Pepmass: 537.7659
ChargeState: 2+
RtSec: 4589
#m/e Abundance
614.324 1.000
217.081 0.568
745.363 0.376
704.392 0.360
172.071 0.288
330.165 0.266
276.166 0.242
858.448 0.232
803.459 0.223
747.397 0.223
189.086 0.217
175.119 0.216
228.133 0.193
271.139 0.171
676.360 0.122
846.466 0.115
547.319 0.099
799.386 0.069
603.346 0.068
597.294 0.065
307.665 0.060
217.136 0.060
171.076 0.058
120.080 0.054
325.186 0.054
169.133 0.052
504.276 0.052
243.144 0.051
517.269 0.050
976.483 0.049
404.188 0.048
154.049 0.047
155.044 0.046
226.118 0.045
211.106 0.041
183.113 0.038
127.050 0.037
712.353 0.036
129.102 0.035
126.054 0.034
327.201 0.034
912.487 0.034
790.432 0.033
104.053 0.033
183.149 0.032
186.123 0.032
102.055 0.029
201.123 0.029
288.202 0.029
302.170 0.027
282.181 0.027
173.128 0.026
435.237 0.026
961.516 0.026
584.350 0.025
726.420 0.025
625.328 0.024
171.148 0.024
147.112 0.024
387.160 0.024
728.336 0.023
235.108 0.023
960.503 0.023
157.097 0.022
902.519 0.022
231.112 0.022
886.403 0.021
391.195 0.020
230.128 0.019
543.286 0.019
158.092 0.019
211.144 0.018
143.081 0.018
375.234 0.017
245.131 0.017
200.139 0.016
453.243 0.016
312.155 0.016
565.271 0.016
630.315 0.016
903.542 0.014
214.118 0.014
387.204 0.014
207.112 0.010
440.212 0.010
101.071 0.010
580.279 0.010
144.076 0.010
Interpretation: SEIMPINDR
Chance of being right: 0.99
Modified residues: none
Monoisotopic mass: 1073.5175 Da
Share of listed intensity explained: 52%
Bond coverage: 6 of 8
From protein: Dual-specificity RNA methyltransferase RlmN (rlmN, Q9KTX3)
Protein positions: 232-240
Neutral mass: 1073.517 Da
Stretches of unproven order: S1-E2, N7-D8
Identified fragments: 175.12: y1, 404.19: y3, 517.27: y4, 614.32: y5, 307.67: y5^2+, 745.36: y6, 858.45: y7, 217.08: b2, 330.17: b3, 158.09: y1-NH3, 387.16: y3-NH3, 597.29: y5-NH3, 728.34: y6-NH3, 312.16: b3-H2O, 189.09: a2, 302.17: a3, 183.15: int. PI-CO, 200.14: int. IN-CO, 211.14: int. PI, 217.14: int. IM-CO, 228.13: int. IN, 245.13: int. IM, 325.19: int. PIN, 440.21: int. PIND, 102.06: immonium E, 104.05: immonium M

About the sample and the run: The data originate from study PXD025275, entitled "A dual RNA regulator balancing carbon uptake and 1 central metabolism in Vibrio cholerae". The sample under study is from Vibrio cholerae O1 biovar El Tor str. N16961. Sample details: material: cell lysate immunoprecipitate; genotype: wild type with SPA-tagged vcdP over-expression plasmid; treatment: anti-FLAG pull-down; medium: LB; time: mid-log phase. Enzyme used for proteolysis: trypsin. The instrument in this experiment was Q Exactive Plus; ions were fragmented by HCD.